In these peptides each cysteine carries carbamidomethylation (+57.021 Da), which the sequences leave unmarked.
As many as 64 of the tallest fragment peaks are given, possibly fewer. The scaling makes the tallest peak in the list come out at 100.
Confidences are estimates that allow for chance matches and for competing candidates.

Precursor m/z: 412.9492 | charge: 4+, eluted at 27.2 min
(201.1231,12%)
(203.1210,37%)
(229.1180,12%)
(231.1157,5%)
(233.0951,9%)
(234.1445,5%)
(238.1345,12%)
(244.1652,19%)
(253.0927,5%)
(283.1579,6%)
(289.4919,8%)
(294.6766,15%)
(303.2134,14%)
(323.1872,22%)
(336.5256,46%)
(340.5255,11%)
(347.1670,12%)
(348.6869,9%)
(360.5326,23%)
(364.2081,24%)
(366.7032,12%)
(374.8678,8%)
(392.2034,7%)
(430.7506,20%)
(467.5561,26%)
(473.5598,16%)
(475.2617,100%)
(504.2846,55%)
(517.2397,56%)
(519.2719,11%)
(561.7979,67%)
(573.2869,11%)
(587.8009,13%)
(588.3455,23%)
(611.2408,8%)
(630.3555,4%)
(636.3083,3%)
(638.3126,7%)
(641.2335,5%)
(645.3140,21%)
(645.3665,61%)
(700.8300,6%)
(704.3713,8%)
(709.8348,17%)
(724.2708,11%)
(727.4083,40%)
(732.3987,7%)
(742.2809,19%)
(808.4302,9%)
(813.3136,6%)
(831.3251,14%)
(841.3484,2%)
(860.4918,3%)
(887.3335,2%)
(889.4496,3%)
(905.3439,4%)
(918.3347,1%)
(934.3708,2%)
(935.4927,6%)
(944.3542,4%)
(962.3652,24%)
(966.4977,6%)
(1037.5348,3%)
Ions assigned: y2 +RK = 303.2134, y4 +GD = 475.2617, y4(2+) = 238.1345, y5 +L = 588.3455, y5(2+) = 294.6766, y6 +G = 645.3665, y6(2+) = 323.1872, y7 +Y = 808.4302, y9 +GT = 966.4977, y10 +A = 1037.5348, y10(2+) = 519.2719, y11(2+) +H = 587.8009, y11(3+) = 392.2034, y12(2+) +D = 645.3140, y13(2+) +E = 709.8348, y13(3+) = 473.5598, y14(3+) +M = 517.2397, b2 +VM = 231.1157, b8 = 841.3484, y12-H2O(2+) = 636.3083, y13-H2O(2+) = 700.8300, a2 = 203.1210, int(DH) = 253.0927
Candidates, best first:
1. VMEDHAGTYGLGDRK | 99%
Modifications: none; Theoretical neutral mass: 1647.7675 Da; Precursor error: +0.1 ppm; Matched intensity: 45%; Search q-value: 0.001; Source protein: Microtubule-associated protein tau (MAPT, P10636); Measured neutral mass: 1647.768 Da; Stretches of unproven order: G7-T8, G12-D13, R14-K15

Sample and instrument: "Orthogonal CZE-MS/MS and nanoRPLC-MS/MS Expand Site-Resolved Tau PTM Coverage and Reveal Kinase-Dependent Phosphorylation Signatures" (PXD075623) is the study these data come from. The origin of the sample is Homo sapiens. FASP digestion: DTT reduction, iodoacetamide alkylation, overnight trypsin; CZE-MS/MS or nanoRPLC (C18, 70 min gradient) coupled to Orbitrap Exploris 480, DDA; search with variable phosphorylation, ptmRS localization. The protein sample was treated with trypsin for digestion. These are HCD spectra acquired on Orbitrap Exploris 480.